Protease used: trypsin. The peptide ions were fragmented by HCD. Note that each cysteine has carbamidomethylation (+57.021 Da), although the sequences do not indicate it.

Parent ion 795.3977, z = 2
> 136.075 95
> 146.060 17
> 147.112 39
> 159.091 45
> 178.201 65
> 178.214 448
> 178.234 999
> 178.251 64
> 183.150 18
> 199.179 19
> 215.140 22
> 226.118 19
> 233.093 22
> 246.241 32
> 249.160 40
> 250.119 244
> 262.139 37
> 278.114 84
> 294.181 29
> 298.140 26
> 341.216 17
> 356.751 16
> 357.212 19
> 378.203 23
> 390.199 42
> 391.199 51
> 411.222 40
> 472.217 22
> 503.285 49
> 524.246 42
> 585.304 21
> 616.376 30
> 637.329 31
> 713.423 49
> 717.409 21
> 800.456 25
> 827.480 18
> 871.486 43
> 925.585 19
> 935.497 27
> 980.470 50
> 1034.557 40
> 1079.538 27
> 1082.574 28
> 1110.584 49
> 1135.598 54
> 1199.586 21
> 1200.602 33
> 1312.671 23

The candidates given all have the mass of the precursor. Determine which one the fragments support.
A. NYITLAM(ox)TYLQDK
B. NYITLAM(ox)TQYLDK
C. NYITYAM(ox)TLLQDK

Candidate C: NYITYAM(ox)TLLQDK.

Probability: 0.99
Fragment ions: 147.112 is y1 | 262.139 is y2 | 390.199 is y3 | 503.285 is y4 | 616.376 is y5 | 717.409 is y6 | 935.497 is y8 | 1199.586 is y10 | 1312.671 is y11 | 278.114 is b2 | 391.199 is b3 | 1200.602 is b10 | 800.456 is y7-CH4SO | 871.486 is y8-CH4SO | 1034.557 is y9-CH4SO | 1135.598 is y10-CH4SO | 250.119 is a2 | 378.203 is int(YIT) | 136.075 is imm(Y)